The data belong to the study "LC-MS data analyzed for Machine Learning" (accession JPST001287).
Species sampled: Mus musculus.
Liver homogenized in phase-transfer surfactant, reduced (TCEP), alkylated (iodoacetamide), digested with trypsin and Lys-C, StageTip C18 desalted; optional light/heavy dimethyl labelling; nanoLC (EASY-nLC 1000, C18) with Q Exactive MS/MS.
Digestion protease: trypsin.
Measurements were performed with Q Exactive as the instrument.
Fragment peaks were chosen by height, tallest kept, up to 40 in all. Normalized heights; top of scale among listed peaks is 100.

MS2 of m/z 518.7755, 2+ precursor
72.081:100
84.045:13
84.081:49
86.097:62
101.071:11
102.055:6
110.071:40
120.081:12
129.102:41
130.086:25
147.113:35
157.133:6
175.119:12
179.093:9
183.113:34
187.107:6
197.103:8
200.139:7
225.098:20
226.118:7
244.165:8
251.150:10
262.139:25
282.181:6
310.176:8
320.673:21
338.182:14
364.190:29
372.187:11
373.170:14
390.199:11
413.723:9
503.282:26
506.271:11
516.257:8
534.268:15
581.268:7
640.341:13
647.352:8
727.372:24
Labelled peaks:
m/z 147.11: y1
m/z 262.14: y2
m/z 390.20: y3
m/z 503.28: y4
m/z 640.34: y5
m/z 320.67: y5^2+
m/z 727.37: y6
m/z 364.19: y6^2+
m/z 413.72: y7^2+
m/z 310.18: b3
m/z 534.27: b5
m/z 647.35: b6
m/z 129.10: y1-18
m/z 130.09: y1-17
m/z 372.19: y3-18
m/z 373.17: y3-17
m/z 516.26: b5-18
m/z 84.05: a1
m/z 183.11: a2
m/z 282.18: a3
m/z 506.27: a5
m/z 187.11: int(VS)
m/z 197.10: int(SH-28)
m/z 225.10: int(SH)
m/z 251.15: int(HL)
m/z 338.18: int(SHL)
m/z 72.08: immonium V
m/z 84.08: immonium K-17
m/z 86.10: immonium L/I
m/z 101.07: immonium Q
m/z 110.07: immonium H
Rank 1: (-17.03)-QVVSHLQDK
Posterior probability: 0.99
Mods: cyclisation to pyroglutamate on the N-terminus
Monoisotopic mass: 1035.5349 Da
Explained intensity: 91%
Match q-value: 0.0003
Measured neutral mass: 1035.536 Da